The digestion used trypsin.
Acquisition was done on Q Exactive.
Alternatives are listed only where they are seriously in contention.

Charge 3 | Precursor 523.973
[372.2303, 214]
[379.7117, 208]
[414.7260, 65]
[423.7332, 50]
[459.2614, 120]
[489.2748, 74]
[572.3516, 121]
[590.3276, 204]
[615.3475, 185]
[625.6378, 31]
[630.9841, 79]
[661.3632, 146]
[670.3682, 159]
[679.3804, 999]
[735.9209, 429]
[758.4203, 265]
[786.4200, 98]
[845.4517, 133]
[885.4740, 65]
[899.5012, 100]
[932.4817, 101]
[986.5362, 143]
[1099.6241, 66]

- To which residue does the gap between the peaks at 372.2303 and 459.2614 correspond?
  Measured gap 87.0311 versus residue mass 87.0320: a match to serine (S).

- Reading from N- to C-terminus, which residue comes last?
  That is lysine (K).

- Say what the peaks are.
  y13(2+) (679.38), y14(2+) (735.92), y4 (372.23), y12(2+) (615.35), y13-18(2+) (670.37), y6 (572.35), y5 (459.26), b8 (885.47)

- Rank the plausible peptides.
  VLQTRGETIISPGAK, probability 0.99

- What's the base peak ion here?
  At m/z 679.3804 the ion is y13(2+), which denotes the last 13 residues (QTRGETIISPGAK), charge 2+.

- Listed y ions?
  y4, y5, y6, y12, y13 and y14.

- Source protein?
  Protein IN CHLOROPLAST ATPASE BIOGENESIS, chloroplastic (PAB, Q94JY0), residues 52 to 66; it is shared, with other genes numbering 2.

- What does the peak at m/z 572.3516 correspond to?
  m/z 572.3516 is assigned as y6, that is, the last 6 residues (ISPGAK), charge 1+.